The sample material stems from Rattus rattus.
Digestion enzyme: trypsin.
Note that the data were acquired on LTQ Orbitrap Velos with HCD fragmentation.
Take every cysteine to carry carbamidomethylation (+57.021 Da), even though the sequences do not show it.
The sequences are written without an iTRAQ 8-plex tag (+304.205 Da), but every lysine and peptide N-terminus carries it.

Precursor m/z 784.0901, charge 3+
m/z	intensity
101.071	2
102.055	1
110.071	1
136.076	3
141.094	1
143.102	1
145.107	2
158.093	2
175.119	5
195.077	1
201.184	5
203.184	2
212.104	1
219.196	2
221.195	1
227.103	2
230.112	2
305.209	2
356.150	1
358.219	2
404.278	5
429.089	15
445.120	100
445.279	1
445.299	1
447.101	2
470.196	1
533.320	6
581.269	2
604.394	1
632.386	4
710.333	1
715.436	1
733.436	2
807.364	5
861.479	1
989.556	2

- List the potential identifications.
  VEVTQQVLQTLPEENYR
Confidence: 99%
Next best: none in contention

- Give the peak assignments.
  {"imm Q": 101.071, "imm E": 102.055, "imm Y": 136.076, "y1-NH3": 158.093, "y1": 175.119, "intact tag": 305.209, "PEE internal": 356.150, "b1": 404.278, "b2": 533.320, "y4": 581.269, "a3": 604.394, "b3": 632.386, "b4-H2O": 715.436, "b4": 733.436, "y6": 807.364, "b5": 861.479, "b6": 989.556}